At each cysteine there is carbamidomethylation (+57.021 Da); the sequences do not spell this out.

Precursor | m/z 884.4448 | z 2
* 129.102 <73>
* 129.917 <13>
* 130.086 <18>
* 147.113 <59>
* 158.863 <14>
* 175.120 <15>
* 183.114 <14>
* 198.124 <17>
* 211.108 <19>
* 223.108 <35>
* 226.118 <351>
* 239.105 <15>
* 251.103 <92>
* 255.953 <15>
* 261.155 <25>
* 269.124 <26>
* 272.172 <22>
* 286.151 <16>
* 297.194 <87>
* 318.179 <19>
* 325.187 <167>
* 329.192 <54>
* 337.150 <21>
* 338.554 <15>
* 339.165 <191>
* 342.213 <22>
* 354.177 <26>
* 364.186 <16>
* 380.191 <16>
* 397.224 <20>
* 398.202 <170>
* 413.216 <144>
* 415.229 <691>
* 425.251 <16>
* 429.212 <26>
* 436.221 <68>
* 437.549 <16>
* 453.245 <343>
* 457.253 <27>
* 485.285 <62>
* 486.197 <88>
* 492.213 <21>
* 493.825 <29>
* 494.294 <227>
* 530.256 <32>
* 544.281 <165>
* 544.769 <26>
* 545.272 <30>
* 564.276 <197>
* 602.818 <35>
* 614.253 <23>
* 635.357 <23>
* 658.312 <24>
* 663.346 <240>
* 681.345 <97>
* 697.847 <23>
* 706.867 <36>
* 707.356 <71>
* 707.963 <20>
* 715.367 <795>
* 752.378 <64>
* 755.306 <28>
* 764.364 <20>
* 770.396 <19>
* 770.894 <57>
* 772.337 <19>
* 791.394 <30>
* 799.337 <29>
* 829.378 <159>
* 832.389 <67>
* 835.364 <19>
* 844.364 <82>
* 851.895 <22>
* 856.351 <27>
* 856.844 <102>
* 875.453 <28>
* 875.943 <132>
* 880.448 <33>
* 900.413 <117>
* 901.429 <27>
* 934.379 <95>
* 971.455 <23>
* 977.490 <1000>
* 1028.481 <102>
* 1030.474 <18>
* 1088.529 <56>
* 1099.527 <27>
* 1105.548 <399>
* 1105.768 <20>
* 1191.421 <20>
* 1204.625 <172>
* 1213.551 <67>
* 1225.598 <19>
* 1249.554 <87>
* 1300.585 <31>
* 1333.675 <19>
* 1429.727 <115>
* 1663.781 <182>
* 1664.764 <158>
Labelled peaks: 175.120 (y1), 272.172 (y2), 329.192 (y3), 457.253 (y4), 544.281 (y5), 681.345 (y6), 752.378 (y7), 880.448 (y8), 977.490 (y9), 1105.548 (y10), 1204.625 (y11), 602.818 (y11++), 1429.727 (y13), 715.367 (y13++), 211.108 (b2), 339.165 (b3), 436.221 (b4), 564.276 (b5), 663.346 (b6), 791.394 (b7), 1088.529 (y10-NH3), 544.769 (y10-NH3++), 706.867 (y13-NH3++), 770.396 (y14-H2O++), 770.894 (y14-NH3++), 183.114 (a2), 875.453 (parent-H2O++), 875.943 (parent-NH3++), 198.124 (int QP-CO), 226.118 (int QP), 325.187 (int VQP), 354.177 (int QPQ), 453.245 (int VQPQ), 545.272 (y10-NH3++ 13C)
Best hit: (-17.03)-QVQPQVQPQAHSQGPR
Confidence: 0.99
Formula: C75H118N26O24 | Calculated mass: 1766.8812 Da | Backbone bonds with an ion: 14 of 15 | Protein's organism: Homo sapiens | Residues the ladder does not order: Q1-V2

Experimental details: Sample species: Homo sapiens. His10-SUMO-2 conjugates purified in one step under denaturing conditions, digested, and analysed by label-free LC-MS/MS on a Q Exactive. Sample details: strain: U2OS; treatment: hydroxyurea; time: 2 h; extract: His10-SUMO-2 conjugate purification (denaturing). Protein cleavage by trypsin. The peptide ions were fragmented by HCD.